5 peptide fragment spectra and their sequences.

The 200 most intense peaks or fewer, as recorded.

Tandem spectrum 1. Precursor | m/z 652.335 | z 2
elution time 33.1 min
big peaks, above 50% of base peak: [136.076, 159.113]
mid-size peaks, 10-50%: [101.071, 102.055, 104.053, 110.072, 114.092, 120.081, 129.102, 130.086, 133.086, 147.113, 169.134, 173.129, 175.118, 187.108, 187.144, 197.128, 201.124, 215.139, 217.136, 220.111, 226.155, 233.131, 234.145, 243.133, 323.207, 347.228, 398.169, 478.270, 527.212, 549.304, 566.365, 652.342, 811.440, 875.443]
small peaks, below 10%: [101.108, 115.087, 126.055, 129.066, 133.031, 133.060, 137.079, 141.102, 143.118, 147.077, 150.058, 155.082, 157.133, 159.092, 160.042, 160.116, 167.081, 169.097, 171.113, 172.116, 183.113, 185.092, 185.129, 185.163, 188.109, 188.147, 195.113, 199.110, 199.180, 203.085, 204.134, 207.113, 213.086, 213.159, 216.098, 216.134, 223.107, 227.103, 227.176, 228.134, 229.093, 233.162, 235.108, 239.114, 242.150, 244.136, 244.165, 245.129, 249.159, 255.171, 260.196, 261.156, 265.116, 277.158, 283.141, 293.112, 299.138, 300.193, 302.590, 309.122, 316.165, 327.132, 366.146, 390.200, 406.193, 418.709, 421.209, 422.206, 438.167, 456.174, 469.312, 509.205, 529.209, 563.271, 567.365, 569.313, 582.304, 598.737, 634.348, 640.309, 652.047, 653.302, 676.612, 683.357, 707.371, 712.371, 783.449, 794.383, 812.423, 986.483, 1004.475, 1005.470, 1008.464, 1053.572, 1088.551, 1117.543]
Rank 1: SVIEYYAMLSK
Reliability: 99%
Assignments:
* 159.113 = a2
* 136.076 = imm. Y
* 187.108 = b2
* 129.102 = y1-18
* 147.113 = y1
* 234.145 = y2
* 875.443 = y7
* 102.055 = imm. E
* 130.086 = y1-17
* 398.169 = internal YYA
* 478.270 = y4
* 549.304 = y5
* 104.053 = imm. M
* 347.228 = y3
* 527.212 = internal EYYA
* 1004.475 = y8
* 216.134 = y2-18
* 712.371 = y6
* 366.146 = internal YAM
* 438.167 = internal EYY-18
* 300.193 = b3
* 169.097 = b2-18
* 456.174 = internal EYY
* 529.209 = internal YYAM
* 137.079 = imm. Y iso1
* 101.108 = imm. K
* 188.109 = b2 iso1
* 160.116 = a2 iso1

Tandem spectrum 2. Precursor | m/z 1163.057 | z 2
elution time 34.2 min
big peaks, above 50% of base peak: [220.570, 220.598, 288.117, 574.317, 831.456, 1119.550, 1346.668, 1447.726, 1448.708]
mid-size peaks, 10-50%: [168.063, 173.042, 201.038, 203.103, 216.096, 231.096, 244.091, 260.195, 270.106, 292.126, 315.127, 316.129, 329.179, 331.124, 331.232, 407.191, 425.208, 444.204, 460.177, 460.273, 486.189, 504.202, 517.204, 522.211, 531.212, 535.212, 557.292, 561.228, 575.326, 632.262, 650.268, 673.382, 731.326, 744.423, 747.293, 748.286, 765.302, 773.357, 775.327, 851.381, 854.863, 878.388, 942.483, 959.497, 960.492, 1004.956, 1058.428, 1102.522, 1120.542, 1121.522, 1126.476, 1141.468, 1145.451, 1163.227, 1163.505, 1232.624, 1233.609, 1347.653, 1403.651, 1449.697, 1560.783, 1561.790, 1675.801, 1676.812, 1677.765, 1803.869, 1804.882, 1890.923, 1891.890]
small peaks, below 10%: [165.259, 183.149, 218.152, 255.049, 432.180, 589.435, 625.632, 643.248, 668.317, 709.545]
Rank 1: TEGFSGADITNLC[Carbamidomethyl]QSAVNEAIK
Reliability: 99%
Assignments:
* 1447.726 = y13
* 1119.550 = y10
* 574.317 = y5
* 288.117 = b3
* 1346.668 = y12
* 831.456 = y8
* 1232.624 = y11
* 231.096 = b2
* 331.124 = internal SGAD
* 673.382 = y6
* 331.232 = y3
* 1675.801 = y15
* 460.273 = y4
* 315.127 = internal NEA
* 744.423 = y7
* 959.497 = y9
* 632.262 = b7-18
* 244.091 = internal NE
* 203.103 = a2
* 765.302 = b8
* 1560.783 = y14
* 942.483 = y9-17
* 260.195 = y2
* 1676.812 = y15 iso1
* 747.293 = b8-18
* 557.292 = y5-17
* 1803.869 = y17
* 1890.923 = y18
* 216.096 = internal TN
* 1102.522 = y10-17
* 1561.790 = y14 iso1
* 444.204 = internal DITN
* 575.326 = y5 iso1
* 960.492 = y9 iso1
* 270.106 = b3-18
* 329.179 = internal ITN
* 316.129 = internal NEA iso1
* 878.388 = b9
* 1804.882 = y17 iso1
* 650.268 = b7
* 292.126 = internal GFS
* 561.228 = b6-18
* 504.202 = b5-18
* 522.211 = b5

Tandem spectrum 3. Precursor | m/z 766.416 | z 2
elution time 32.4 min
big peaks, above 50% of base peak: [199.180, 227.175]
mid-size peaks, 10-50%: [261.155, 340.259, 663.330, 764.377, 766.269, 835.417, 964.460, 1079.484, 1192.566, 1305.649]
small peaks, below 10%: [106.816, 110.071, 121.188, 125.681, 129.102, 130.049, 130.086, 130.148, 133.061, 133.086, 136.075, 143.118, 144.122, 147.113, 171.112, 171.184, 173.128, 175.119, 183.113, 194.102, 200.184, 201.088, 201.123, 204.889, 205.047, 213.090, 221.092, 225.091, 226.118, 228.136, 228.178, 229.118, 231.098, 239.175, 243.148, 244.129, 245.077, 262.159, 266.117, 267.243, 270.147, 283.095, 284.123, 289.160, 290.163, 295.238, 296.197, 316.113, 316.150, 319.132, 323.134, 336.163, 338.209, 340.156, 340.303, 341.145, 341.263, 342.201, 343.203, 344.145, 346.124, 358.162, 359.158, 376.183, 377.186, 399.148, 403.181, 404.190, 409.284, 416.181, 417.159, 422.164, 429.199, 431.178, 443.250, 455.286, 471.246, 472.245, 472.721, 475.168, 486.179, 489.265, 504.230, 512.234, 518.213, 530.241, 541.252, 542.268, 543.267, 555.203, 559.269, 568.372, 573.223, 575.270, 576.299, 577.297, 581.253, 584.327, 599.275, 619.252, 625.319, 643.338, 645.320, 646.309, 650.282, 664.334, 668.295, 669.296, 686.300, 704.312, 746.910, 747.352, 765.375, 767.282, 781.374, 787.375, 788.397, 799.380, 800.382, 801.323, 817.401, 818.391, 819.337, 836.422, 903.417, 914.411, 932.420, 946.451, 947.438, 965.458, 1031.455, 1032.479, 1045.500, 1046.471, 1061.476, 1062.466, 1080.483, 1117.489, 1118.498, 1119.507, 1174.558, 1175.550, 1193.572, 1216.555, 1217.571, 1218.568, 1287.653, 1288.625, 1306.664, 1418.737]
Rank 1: ILILDEATSSLDNK
Reliability: 99%
Assignments:
* 227.175 = b2
* 199.180 = a2
* 1192.566 = y11
* 1079.484 = y10
* 340.259 = b3
* 261.155 = y2
* 764.377 = y7
* 663.330 = y6
* 835.417 = y8
* 1305.649 = y12
* 964.460 = y9
* 376.183 = y3
* 1193.572 = y11 iso1
* 1080.483 = y10 iso1
* 576.299 = y5
* 129.102 = y1-18
* 342.201 = internal ILD
* 489.265 = y4
* 228.178 = b2 iso1
* 358.162 = internal LDE
* 245.077 = internal DE
* 200.184 = a2 iso1
* 471.246 = internal ILDE
* 229.118 = internal LD
* 836.422 = y8 iso1
* 316.113 = internal DEA
* 429.199 = internal LDEA
* 244.129 = y2-17
* 147.113 = y1
* 946.451 = y9-18
* 965.458 = y9 iso1
* 1061.476 = y10-18
* 1174.558 = y11-18
* 765.375 = y7 iso1
* 403.181 = internal SSLD
* 1062.466 = y10-17
* 201.123 = internal SL
* 359.158 = y3-17
* 417.159 = internal DEAT
* 664.334 = y6 iso1
* 947.438 = y9-17
* 577.297 = y5 iso1
* 316.150 = internal SLD
* 1418.737 = y13
* 262.159 = y2 iso1
* 130.086 = y1-17
* 818.391 = y8-17
* 559.269 = y5-17
* 455.286 = internal LILD
* 817.401 = y8-18
* 747.352 = y7-17
* 1288.625 = y12-17
* 341.263 = b3 iso1
* 183.113 = internal SL-18
* 472.245 = internal ILDE iso1
* 343.203 = internal ILD iso1
* 645.320 = y6-18
* 646.309 = y6-17
* 173.128 = internal SL-28
* 377.186 = y3 iso1
* 201.088 = internal EA
* 568.372 = b5

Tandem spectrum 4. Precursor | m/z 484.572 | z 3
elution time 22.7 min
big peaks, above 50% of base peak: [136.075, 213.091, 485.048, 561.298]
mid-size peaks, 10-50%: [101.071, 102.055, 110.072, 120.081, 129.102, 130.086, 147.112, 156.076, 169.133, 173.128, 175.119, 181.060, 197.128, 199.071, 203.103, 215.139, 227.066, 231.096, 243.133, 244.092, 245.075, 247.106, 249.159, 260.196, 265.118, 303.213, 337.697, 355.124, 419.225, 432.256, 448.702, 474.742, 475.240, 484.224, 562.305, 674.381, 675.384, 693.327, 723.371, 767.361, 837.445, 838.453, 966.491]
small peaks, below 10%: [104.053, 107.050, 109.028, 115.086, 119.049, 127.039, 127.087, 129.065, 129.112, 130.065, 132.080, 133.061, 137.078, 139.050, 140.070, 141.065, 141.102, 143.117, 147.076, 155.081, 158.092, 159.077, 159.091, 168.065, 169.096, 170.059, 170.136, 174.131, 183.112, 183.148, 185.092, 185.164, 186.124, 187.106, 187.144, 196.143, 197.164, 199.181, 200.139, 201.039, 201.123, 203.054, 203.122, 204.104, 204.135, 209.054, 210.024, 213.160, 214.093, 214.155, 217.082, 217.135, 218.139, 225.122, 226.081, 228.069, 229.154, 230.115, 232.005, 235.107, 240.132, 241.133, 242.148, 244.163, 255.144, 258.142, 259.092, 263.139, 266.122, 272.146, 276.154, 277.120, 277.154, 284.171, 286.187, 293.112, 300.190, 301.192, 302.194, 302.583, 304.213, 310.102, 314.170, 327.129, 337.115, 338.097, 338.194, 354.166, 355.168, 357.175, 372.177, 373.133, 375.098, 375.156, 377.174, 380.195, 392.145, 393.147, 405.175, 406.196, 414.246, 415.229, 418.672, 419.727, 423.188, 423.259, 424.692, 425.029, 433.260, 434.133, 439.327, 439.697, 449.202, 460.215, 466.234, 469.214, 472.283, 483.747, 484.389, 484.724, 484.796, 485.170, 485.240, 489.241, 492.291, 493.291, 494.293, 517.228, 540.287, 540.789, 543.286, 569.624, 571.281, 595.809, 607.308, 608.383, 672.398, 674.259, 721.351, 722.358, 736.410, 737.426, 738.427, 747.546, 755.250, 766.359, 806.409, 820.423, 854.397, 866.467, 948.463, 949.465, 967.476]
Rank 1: EDQLEYLEEKR
Reliability: 99%
Assignments:
* 136.075 = imm. Y
* 561.298 = y4
* 674.381 = y5
* 175.119 = y1
* 227.066 = b2-18
* 837.445 = y6
* 303.213 = y2
* 102.055 = a1
* 432.256 = y3
* 355.124 = b3-18
* 101.071 = imm. Q
* 474.742 = y7-18^2
* 966.491 = y7
* 419.225 = y6^2
* 838.453 = y6 iso1
* 562.305 = y4 iso1
* 475.240 = y7-18^2 iso1
* 675.384 = y5 iso1
* 245.075 = b2
* 337.697 = y5^2
* 354.166 = internal LEE-18
* 272.146 = y4-18^2
* 419.727 = y6^2 iso1
* 543.286 = y4-18
* 137.078 = imm. Y iso1
* 217.082 = a2
* 540.287 = y8^2
* 158.092 = y1-17
* 406.196 = internal LEY
* 595.809 = y9-17^2
* 228.069 = b2-18 iso1
* 373.133 = b3
* 129.112 = imm. R
* 414.246 = y3-18
* 304.213 = y2 iso1
* 355.168 = internal LEE-18 iso1
* 433.260 = y3 iso1
* 820.423 = y6-17
* 415.229 = y3-17
* 286.187 = y2-17
* 372.177 = internal LEE
* 540.789 = y8^2 iso1
* 357.175 = internal DQL

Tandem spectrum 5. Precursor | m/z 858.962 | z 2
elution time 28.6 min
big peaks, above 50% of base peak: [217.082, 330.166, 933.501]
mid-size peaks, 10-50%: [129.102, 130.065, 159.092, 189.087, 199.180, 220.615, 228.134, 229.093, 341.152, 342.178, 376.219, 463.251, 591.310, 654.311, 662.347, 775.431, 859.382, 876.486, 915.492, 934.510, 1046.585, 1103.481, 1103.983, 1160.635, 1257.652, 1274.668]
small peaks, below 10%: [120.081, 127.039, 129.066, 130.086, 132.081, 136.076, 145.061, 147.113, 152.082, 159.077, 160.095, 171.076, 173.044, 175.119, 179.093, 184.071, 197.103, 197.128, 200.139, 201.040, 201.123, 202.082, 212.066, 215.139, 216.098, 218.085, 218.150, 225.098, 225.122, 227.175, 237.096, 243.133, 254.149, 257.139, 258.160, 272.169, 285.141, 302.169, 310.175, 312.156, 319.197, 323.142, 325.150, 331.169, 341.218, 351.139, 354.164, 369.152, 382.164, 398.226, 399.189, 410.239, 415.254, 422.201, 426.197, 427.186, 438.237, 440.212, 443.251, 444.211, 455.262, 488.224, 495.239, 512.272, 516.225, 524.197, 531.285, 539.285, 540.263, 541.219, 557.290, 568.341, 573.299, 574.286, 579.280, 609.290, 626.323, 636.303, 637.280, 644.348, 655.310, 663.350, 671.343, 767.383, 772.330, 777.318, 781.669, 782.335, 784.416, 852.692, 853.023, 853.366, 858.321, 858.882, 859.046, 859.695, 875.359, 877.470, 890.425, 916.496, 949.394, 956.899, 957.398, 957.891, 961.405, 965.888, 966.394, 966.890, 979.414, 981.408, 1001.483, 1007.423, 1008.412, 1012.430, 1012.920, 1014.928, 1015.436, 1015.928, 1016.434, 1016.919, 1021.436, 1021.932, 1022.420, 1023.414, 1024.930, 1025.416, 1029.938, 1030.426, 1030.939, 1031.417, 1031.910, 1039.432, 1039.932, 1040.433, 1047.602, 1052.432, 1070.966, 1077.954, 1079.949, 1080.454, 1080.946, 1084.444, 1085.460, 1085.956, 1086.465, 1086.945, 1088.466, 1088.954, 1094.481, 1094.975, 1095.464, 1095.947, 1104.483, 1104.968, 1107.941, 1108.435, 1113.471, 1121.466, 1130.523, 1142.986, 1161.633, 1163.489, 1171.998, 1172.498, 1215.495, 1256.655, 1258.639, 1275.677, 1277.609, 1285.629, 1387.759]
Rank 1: SELINNLGTIAQSGTAK
Reliability: 99%
Assignments:
* 933.501 = y10
* 217.082 = b2
* 330.166 = b3
* 662.347 = y7
* 1274.668 = y13
* 463.251 = y5
* 1046.585 = y11
* 934.510 = y10 iso1
* 775.431 = y8
* 591.310 = y6
* 1160.635 = y12
* 189.087 = a2
* 876.486 = y9
* 342.178 = internal INN
* 376.219 = y4
* 199.180 = internal LI-28
* 229.093 = internal NN
* 1257.652 = y13-17
* 915.492 = y10-18
* 654.311 = b6-17
* 129.102 = y1-18
* 228.134 = internal IN
* 1275.677 = y13 iso1
* 147.113 = y1
* 574.286 = y6-17
* 215.139 = internal TI
* 663.350 = y7 iso1
* 312.156 = b3-18
* 145.061 = internal SG
* 130.086 = y1-17
* 1387.759 = y14
* 218.150 = y2
* 671.343 = b6
* 455.262 = internal LINN
* 443.251 = b4
* 1161.633 = y12 iso1
* 197.128 = internal TI-18
* 415.254 = a4
* 784.416 = b7
* 331.169 = b3 iso1
* 227.175 = internal LI
* 216.098 = internal QS
* 302.169 = a3
* 540.263 = b5-17
* 573.299 = y6-18
* 200.139 = y2-18
* 319.197 = y3
* 1256.655 = y13-18
* 201.123 = y2-17
* 539.285 = b5-18
* 341.218 = internal LIN
* 243.133 = internal EL
* 218.085 = b2 iso1
* 655.310 = b6-17 iso1
* 557.290 = b5
* 159.077 = internal GT
* 916.496 = y10-18 iso1
* 225.122 = internal EL-18

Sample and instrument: The sample was sourced from Plasmodium falciparum 3D7. The protease used was trypsin. Instrument: Q Exactive HF; fragmentation: HCD.